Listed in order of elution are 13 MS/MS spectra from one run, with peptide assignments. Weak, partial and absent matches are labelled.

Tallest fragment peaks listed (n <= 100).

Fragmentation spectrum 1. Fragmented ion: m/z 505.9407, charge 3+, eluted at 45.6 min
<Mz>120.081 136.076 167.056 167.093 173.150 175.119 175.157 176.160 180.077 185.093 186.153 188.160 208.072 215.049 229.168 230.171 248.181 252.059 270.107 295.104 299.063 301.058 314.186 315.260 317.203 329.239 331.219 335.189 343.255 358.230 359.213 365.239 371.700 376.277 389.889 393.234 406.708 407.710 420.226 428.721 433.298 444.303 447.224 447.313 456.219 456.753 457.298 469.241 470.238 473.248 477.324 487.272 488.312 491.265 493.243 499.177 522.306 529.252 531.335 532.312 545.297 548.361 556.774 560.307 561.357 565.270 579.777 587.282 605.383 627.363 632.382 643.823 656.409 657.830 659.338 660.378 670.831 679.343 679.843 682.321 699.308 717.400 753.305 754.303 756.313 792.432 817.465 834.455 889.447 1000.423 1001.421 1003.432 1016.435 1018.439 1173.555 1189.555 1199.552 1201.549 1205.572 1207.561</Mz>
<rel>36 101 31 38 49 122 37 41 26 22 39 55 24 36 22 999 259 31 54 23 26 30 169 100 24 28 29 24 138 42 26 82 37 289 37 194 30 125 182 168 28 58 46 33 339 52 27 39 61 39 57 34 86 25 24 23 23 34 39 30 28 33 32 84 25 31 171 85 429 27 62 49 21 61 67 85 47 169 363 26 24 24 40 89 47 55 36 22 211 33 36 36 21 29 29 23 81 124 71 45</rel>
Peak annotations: -
Top candidate: unidentified

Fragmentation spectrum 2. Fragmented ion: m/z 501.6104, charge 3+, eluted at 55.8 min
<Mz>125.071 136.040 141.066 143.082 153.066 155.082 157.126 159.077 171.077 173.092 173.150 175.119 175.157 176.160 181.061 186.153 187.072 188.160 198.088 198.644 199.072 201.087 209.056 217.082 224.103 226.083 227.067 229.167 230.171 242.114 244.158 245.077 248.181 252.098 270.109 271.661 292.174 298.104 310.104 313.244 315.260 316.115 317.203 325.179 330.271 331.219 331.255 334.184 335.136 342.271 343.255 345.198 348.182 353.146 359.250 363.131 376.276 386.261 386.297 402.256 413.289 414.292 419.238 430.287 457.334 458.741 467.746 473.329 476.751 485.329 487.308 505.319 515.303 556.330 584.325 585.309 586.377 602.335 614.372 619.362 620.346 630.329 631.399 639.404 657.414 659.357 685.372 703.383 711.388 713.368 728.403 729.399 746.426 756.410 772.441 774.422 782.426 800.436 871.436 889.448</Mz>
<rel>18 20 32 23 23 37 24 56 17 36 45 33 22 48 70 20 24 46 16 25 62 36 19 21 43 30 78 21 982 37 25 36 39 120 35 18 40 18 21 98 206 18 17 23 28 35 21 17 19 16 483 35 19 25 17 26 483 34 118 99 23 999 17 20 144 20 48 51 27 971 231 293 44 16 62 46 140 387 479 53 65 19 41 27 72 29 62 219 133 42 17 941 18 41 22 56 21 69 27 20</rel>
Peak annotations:
143.082 int. AA
155.082 int. AT-H2O
159.077 int. DA-CO
171.077 int. TN(-nh3)-CO
173.092 int. AT
181.061 int. TN(-nh3)-H2O
187.072 int. DA
199.072 int. TN(-nh3)
201.087 int. AE
209.056 int. N(-nh3)E-H2O
217.082 int. ED-CO
227.067 int. N(-nh3)E
230.171 whole tag
244.158 y2-H2O++
245.077 int. ED
252.098 int. ATN(-nh3)-H2O
270.109 int. ATN(-nh3)
298.104 int. AED-H2O
315.260 a1+
316.115 int. AED
343.255 b1+
359.250 y1-NH3+
376.276 y1+
386.297 a2+
414.292 b2+
457.334 a3+
485.329 b3+
487.308 y2-H2O+
505.319 y2+
584.325 y3-H2O+
585.309 y3-NH3+
586.377 a4+
602.335 y3+
614.372 b4+
685.372 y4-H2O+
703.383 y4+
711.388 b5-H2O+
729.399 b5+
756.410 y5-H2O+
772.441 a6+
774.422 y5+
782.426 b6-H2O+
800.436 b6+
871.436 y6-H2O+
889.448 y6+
Top candidate: (tmt)-LAAEDATN(-nh3)EK(tmt) - more likely than not, 75%

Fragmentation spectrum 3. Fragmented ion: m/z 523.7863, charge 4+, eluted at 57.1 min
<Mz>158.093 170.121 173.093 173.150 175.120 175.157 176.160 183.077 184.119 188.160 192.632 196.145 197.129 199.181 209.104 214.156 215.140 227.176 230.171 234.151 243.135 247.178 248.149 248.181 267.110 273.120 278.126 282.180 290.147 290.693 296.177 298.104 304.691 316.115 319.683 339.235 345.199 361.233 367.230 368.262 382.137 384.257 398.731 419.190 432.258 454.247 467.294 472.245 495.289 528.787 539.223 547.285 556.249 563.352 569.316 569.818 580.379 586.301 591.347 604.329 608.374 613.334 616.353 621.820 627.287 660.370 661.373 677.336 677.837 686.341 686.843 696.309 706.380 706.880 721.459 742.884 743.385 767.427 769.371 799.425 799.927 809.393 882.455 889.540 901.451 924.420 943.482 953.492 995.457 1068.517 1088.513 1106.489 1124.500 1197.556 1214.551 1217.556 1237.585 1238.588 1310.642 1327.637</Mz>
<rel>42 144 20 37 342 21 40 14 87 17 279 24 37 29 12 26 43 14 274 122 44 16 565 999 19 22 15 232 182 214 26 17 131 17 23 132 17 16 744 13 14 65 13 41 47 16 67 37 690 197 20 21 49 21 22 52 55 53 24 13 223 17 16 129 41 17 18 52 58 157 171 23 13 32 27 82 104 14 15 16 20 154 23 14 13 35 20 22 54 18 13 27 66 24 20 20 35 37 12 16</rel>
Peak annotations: -
Top candidate: not identified

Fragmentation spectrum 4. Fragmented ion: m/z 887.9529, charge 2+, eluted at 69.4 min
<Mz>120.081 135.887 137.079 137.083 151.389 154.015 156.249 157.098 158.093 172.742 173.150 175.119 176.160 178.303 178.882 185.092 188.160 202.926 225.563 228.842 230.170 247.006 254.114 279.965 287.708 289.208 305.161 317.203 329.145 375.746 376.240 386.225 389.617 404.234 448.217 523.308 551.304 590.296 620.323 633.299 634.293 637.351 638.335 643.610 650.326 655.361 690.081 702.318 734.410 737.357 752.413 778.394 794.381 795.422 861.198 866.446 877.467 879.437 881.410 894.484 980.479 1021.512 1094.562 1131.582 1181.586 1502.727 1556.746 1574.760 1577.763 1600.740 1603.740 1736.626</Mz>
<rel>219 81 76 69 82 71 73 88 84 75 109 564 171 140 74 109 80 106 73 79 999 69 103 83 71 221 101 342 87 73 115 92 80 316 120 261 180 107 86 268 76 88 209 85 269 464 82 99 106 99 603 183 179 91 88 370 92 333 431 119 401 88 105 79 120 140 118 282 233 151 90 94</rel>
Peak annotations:
120.081 Imm-F
158.093 y1-NH3+
175.119 y1+
230.170 whole tag
289.208 a1+
305.161 y2-NH3+
317.203 b1+
329.145 int. SGSP
376.240 a2+
386.225 b2-H2O+
404.234 b2+
523.308 a3+
551.304 b3+
620.323 b4-H2O+
633.299 y6-NH3+
638.335 b4+
650.326 y6+
737.357 y7+
794.381 y8+
881.410 y9+
980.479 y10+
Top candidate: (tmt)-SSFSRVSGSPSSGFR with an M+1 precursor - highly likely, 90%
Cleavages seen: 10 of 14
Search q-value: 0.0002
Order taken from the database: P10-F14

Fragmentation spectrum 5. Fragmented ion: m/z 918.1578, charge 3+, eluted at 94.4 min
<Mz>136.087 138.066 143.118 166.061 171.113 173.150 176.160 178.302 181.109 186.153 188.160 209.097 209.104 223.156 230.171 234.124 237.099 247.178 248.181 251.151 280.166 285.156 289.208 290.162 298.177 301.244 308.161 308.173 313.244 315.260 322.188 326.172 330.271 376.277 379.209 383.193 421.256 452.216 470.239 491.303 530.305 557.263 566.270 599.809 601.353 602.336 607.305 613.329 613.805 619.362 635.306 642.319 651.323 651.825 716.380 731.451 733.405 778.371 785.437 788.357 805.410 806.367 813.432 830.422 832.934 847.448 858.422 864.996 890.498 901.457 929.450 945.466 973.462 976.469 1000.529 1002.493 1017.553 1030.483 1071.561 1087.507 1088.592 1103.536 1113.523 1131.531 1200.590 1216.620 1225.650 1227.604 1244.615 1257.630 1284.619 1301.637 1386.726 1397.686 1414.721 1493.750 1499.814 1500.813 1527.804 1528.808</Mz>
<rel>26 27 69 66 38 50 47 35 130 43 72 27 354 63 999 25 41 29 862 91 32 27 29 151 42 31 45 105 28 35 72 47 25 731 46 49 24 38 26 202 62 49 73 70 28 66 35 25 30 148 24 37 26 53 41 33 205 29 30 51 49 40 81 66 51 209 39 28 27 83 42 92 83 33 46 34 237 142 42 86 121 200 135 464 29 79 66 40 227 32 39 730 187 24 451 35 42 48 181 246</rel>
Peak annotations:
143.118 int. IG-CO
171.113 int. IG
181.109 int. HA-CO
209.104 int. HA
223.156 int. IH-CO
230.171 whole tag
251.151 int. IH
285.156 int. IGN
308.173 int. HAV
322.188 int. IHA
376.277 y1+
379.209 int. HAVA
421.256 int. GLIH
491.303 y2+
601.353 y3-H2O+
602.336 y3-NH3+
613.329 y9++
619.362 y3+
716.380 y4-NH3+
733.405 y4+
785.437 a6+
813.432 b6+
830.422 y5-NH3+
832.934 b14++
847.448 y5+
890.498 y15++
901.457 y6-NH3+
945.466 a7+
973.462 b7+
1000.529 y7-NH3+
1002.493 a8+
1017.553 y7+
1030.483 b8+
1071.561 y8-NH3+
1088.592 y8+
1103.536 a9+
1113.523 b9-H2O+
1131.531 b9+
1216.620 a10+
1225.650 y9+
1244.615 b10+
1284.619 b11-NH3+
1301.637 b11+
1386.726 a12+
1397.686 b12-NH3+
1414.721 b12+
1499.814 a13+
1500.813 a13+ iso1
1527.804 b13+
1528.808 b13+ iso1
Top candidate: (tmt)-Q(-nh3)TIGNSC(cam)GTIGLIHAVANNQDK(tmt) - less likely, 35% / (tmt)-QTIGN(-nh3)SC(cam)GTIGLIHAVANNQDK(tmt) - less likely, 35%

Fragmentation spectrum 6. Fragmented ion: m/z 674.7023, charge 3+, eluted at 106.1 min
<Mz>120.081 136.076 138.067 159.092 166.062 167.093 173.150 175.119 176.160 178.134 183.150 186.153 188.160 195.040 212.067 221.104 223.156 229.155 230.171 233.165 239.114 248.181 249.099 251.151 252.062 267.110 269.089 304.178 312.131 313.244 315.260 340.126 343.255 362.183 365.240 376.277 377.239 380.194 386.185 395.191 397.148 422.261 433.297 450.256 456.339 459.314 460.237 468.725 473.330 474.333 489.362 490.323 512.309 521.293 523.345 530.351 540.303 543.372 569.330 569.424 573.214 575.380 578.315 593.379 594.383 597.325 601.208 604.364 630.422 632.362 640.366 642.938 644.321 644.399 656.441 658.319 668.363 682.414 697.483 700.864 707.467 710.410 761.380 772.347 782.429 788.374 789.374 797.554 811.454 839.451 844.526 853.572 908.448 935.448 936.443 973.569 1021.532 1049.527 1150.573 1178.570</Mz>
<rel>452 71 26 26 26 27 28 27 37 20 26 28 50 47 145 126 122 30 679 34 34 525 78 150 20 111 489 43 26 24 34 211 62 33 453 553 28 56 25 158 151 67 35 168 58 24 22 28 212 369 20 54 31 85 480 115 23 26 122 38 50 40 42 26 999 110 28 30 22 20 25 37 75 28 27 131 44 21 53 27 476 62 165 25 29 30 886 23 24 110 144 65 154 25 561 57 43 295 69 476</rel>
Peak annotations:
120.081 Imm-F
136.076 Imm-Y
223.156 int. HL-CO
230.171 whole tag
239.114 int. EH-CO
249.099 int. EH-H2O
251.151 int. HL
267.110 int. EH
362.183 int. LEH-H2O
376.277 y1+
380.194 int. LEH
523.345 y2+
594.383 y3+
658.319 b10++
707.467 y4+
761.380 a6+
772.347 b6-NH3+
782.429 y12-H2O++
789.374 b6+
839.451 y13-H2O++
844.526 y5+
908.448 a7+
936.443 b7+
973.569 y6+
1021.532 a8+
1049.527 b8+
1150.573 a9+
1178.570 b9+
Top candidate: (tmt)-N(-nh3)NGAGYFLEHLAFK(tmt) - less likely, 35% / (tmt)-NN(-nh3)GAGYFLEHLAFK(tmt) - less likely, 35%

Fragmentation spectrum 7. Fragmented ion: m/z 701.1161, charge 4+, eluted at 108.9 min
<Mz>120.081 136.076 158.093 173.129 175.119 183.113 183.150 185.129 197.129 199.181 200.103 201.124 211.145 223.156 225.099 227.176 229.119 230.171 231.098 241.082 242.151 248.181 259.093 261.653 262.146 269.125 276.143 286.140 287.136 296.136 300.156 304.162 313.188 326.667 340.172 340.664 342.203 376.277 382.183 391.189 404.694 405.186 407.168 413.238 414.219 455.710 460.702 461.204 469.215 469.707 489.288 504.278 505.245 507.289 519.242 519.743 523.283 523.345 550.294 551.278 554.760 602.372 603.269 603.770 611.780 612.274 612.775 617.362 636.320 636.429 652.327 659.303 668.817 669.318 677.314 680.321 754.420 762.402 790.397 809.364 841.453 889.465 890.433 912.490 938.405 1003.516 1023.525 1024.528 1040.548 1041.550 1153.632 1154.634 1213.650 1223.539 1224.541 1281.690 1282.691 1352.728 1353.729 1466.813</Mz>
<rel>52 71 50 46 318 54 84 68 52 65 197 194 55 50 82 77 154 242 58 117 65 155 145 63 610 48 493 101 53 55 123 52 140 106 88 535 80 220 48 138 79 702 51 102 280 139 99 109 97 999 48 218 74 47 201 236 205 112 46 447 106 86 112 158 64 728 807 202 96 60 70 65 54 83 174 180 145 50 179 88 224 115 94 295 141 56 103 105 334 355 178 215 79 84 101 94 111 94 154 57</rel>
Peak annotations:
158.093 y1-NH3+
173.129 int. TV-CO
175.119 y1+
183.113 int. TV-H2O
185.129 int. LA
199.181 int. LL-CO
200.103 int. AQ
201.124 int. TV
225.099 int. SH
227.176 int. LL
229.119 int. EV
230.171 whole tag
231.098 int. EE-CO
241.082 int. EE-H2O
242.151 int. QI
259.093 int. EE
276.143 b3++
286.140 int. VAD
287.136 y2-NH3+
296.136 int. ASH
300.156 int. EVA
304.162 y2+
313.188 int. LAQ
340.664 b4++
342.203 int. DLL
405.186 b5++
413.238 int. ADLL
414.219 b2+
460.702 b6-H2O++
461.204 b6-H2O++ iso1
469.707 b6++
504.278 y4+
519.242 b7++
519.743 b7++ iso1
523.283 a3+
551.278 b3+
554.760 b8++
603.269 b9-H2O++
603.770 b9-H2O++ iso1
612.274 b9++
612.775 b9++ iso1
617.362 y5+
652.327 a4+
668.817 b10++
669.318 b10++ iso1
680.321 b4+
754.420 y6+
809.364 b5+
841.453 y7+
912.490 y8+
938.405 b6+
1023.525 y9-NH3+
1024.528 y9-NH3+ iso1
1040.548 y9+
1041.550 y9+ iso1
1153.632 y10+
1154.634 y10+ iso1
1223.539 b9+
1224.541 b9+ iso1
1281.690 y11+
1282.691 y11+ iso1
1352.728 y12+
1353.729 y12+ iso1
Top candidate: (tmt)-SN(-nh3)HEEEVADLLAQIQASHITVER - more likely than not, 70%

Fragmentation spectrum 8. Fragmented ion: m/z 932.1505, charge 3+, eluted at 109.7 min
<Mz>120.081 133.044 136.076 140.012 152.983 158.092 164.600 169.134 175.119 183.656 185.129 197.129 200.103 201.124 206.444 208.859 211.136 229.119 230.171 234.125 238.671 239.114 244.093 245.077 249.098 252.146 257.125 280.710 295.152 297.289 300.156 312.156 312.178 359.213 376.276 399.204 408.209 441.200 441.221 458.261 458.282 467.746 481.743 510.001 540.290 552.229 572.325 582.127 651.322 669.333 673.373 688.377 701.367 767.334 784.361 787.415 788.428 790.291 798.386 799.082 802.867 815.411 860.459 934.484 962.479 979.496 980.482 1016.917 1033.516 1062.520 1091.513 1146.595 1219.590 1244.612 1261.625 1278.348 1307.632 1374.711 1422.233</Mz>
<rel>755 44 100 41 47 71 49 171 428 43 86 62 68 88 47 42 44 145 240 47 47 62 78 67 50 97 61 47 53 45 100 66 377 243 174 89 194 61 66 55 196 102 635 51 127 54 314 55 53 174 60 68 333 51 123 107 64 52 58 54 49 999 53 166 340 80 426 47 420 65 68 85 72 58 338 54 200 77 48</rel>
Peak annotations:
120.081 Imm-F
158.092 y1-NH3+
169.134 int. PV-CO
175.119 y1+
185.129 int. AI
197.129 int. PV
200.103 int. AQ
201.124 int. ID-CO
229.119 int. ID
230.171 whole tag
244.093 int. NE
245.077 int. N(deam)E
257.125 int. QQ
295.152 y2-NH3+
300.156 int. AID
312.156 int. PVN(deam)
312.178 y2+
359.213 b1+
441.200 int. PVN(deam)E
441.221 y3+
458.282 b2+
481.743 y8-H2O++
540.290 y4+
572.325 b3+
651.322 y5-H2O+
669.333 y5+
673.373 a4+
701.367 b4+
767.334 y6-NH3+
784.361 y6+
787.415 a5+
798.386 b5-NH3+
815.411 b5+
934.484 a6+
962.479 b6+
980.482 y8+
1033.516 b7+
1091.513 y9-NH3+
1146.595 b8+
1244.612 b9-NH3+
1261.625 b9+
1307.632 y11+
1374.711 b10+
Top candidate: (tmt)-EVNENFAIDLIAQQPVN(deam)EVEHR - almost certain, 99%
Cleavages seen: 18 of 21
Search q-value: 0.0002
Order taken from the database: A12-Q14, P15-V16

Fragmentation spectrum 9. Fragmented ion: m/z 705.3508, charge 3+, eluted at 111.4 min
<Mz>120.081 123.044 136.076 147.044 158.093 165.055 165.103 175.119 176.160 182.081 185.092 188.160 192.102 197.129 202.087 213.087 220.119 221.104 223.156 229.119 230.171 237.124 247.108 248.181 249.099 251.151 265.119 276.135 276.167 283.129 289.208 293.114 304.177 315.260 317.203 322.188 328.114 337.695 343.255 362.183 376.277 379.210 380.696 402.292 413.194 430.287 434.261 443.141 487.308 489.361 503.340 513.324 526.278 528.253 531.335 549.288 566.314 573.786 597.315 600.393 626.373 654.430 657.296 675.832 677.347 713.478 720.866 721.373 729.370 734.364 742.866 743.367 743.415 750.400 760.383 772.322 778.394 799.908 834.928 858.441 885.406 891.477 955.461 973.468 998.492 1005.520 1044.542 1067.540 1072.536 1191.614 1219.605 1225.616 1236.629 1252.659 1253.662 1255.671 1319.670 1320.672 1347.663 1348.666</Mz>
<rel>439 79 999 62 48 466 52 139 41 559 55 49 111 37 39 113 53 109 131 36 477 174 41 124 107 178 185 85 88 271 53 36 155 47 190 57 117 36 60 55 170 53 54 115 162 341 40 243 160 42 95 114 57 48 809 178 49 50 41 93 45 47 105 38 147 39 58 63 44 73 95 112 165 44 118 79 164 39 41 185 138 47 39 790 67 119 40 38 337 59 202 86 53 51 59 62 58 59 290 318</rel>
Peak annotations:
120.081 Imm-F
136.076 Imm-Y
182.081 y1+
185.092 int. PD-CO
213.087 int. PD
223.156 int. HL-CO
230.171 whole tag
251.151 int. HL
265.119 y2-H2O+
276.135 int. FQ
283.129 y2+
289.208 a1+
317.203 b1+
322.188 int. HLA
328.114 int. PDD
379.210 int. QHL
402.292 a2+
413.194 int. FQH
430.287 b2+
443.141 int. PDDD
503.340 a3+
513.324 b3-H2O+
526.278 int. FQHL
531.335 b3+
742.866 b11++
743.367 b11++ iso1
743.415 b5+
834.928 b13++
858.441 b6+
955.461 b7-H2O+
973.468 b7+
1044.542 a8+
1072.536 b8+
1191.614 a9+
1219.605 b9+
1319.670 a10+
1320.672 a10+ iso1
1347.663 b10+
1348.666 b10+ iso1
Top candidate: (tmt)-SLTPDDDVFQHLAYTY - almost certain, 99%
Cleavages seen: 13 of 15
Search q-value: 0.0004
Peptide ends: one end was not made by the enzyme
Order taken from the database: P4-D5, L12-A13

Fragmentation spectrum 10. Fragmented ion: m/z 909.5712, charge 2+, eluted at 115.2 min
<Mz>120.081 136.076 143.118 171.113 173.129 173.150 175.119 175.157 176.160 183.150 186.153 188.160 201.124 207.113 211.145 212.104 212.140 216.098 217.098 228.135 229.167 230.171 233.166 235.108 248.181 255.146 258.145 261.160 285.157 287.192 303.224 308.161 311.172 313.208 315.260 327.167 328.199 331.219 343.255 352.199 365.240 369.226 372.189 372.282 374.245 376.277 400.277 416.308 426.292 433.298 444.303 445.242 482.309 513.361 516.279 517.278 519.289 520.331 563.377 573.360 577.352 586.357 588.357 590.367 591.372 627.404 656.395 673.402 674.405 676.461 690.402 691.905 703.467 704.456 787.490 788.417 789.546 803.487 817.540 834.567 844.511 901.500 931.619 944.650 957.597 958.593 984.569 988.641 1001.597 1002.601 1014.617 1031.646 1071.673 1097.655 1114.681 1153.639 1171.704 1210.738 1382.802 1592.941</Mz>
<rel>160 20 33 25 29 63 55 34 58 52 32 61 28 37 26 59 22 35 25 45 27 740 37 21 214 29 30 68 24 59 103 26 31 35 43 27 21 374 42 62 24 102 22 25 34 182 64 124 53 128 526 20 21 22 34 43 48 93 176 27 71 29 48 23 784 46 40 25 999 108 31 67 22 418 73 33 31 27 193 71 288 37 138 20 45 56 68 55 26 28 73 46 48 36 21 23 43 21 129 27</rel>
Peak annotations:
120.081 Imm-F
143.118 int. GL-CO
171.113 int. GL
183.150 int. LP-CO
211.145 int. LP
230.171 whole tag
233.166 int. LF-CO
261.160 int. LF
303.224 a1+
328.199 int. LR(cit)G
331.219 b1+
374.245 int. LFI
376.277 y1+
416.308 a2+
426.292 b2-H2O+
433.298 y2+
444.303 b2+
520.331 y3+
563.377 a3+
573.360 b3-H2O+
577.352 y4+
591.372 b3+
656.395 y5-H2O+
674.405 y5+
676.461 a4+
704.456 b4+
787.490 y6+
789.546 a5+
817.540 b5+
844.511 y7+
957.597 b6-NH3+
984.569 y8-NH3+
1001.597 y8+
1002.601 y8+ iso1
1014.617 b7-NH3+
1031.646 b7+
1097.655 y9-NH3+
1114.681 y9+
1210.738 y10-NH3+
Top candidate: (tmt)-TLFILR(cit)GLPGSGK(tmt) - highly likely, 90%
Cleavages seen: 12 of 12
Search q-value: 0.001
Order taken from the database: none

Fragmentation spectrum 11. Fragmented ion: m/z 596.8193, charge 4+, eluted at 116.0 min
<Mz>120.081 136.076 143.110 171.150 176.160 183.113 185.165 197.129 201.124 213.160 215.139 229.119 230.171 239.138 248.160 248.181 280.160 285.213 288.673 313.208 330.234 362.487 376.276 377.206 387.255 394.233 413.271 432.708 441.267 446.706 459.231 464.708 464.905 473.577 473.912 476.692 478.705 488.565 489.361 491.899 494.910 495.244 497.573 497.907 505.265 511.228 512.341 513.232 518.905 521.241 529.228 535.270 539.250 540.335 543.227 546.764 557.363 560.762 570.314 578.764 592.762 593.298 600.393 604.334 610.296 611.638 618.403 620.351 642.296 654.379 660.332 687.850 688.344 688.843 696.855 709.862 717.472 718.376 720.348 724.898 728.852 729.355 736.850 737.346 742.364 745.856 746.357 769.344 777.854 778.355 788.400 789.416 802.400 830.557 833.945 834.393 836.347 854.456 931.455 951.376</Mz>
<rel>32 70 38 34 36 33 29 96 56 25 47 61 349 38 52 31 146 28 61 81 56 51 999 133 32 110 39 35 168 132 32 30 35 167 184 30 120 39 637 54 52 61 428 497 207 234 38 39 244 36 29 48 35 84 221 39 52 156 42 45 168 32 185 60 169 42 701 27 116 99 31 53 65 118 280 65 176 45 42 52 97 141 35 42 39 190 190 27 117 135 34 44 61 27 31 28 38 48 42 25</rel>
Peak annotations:
230.171 whole tag
376.276 y1+
377.206 b1+
441.267 b2-CH4SO+
489.361 y2+
505.265 b2+
540.335 b3-CH4SO+
600.393 y3-H2O+
604.334 b3+
618.403 y3+
654.379 b4-CH4SO+
717.472 y4+
718.376 b4+
789.416 b5+
830.557 y5+
833.945 y13++
Top candidate: (tmt)-M(ox)QVNAEEVVVGDLVEIK(tmt), carrying a calcium ion in place of two protons (+37.947 Da) at an undetermined site - highly likely, 90%

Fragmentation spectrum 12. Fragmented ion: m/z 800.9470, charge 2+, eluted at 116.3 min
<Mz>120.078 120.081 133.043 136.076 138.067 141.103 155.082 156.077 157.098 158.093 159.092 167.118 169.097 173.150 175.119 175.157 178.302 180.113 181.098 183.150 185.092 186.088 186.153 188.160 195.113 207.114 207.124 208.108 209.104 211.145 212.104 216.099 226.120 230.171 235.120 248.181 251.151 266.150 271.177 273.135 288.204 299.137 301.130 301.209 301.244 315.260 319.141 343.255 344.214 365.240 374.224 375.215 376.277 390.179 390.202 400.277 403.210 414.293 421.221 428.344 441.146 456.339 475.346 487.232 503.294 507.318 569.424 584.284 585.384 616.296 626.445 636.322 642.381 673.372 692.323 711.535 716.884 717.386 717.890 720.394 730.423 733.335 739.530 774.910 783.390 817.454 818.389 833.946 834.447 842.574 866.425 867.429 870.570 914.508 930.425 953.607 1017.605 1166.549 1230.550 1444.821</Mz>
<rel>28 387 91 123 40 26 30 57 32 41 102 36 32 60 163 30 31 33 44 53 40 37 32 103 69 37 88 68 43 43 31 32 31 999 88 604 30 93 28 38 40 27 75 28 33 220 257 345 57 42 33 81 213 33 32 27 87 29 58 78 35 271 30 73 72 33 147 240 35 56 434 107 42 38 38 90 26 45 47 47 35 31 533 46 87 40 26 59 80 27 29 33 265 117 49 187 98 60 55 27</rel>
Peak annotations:
136.076 Imm-Y
230.171 whole tag
266.150 int. PPA
301.130 y2-H2O+
315.260 a1+
319.141 y2+
343.255 b1+
390.179 y3+
403.210 int. PPAH
428.344 a2+
456.339 b2+
487.232 y4+
569.424 b3+
584.284 y5+
626.445 b4+
711.535 a5+
739.530 b5+
842.574 a6+
870.570 b6+
953.607 b7-CH4SO+
1017.605 b7+
Top candidate: (tmt)-LILGLMM(ox)PPAHY - almost certain, 99%
Cleavages seen: 10 of 11
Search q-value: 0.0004
Peptide ends: one end was not made by the enzyme
Order taken from the database: H11-Y12

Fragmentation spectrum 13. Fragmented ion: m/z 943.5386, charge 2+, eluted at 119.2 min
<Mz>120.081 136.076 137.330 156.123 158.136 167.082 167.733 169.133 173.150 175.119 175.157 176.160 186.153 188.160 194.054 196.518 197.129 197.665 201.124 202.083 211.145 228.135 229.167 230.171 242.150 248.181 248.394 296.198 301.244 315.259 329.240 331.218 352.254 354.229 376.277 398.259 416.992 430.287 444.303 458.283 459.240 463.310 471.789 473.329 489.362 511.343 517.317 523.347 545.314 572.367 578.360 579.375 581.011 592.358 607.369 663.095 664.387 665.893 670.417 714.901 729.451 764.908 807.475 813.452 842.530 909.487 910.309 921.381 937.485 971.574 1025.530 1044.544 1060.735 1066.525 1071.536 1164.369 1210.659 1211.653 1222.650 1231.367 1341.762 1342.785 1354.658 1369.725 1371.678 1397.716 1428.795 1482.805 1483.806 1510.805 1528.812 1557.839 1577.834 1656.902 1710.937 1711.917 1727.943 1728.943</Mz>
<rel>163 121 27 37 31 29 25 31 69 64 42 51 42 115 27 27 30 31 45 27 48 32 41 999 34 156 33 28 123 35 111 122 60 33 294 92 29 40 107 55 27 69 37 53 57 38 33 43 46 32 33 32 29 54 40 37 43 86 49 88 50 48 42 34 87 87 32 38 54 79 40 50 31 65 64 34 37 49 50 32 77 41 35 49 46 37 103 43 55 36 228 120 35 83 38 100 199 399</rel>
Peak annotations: -
Top candidate: unknown

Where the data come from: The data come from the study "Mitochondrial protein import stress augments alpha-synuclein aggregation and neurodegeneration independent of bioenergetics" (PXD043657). The sample derives from Mus musculus. Recorded for this sample: material: spinal cord, Triton X-100 insoluble fraction; extract: 0.5% Triton X-100 insoluble fraction. For digestion, trypsin was used. Spectrometer: Orbitrap Fusion Lumos.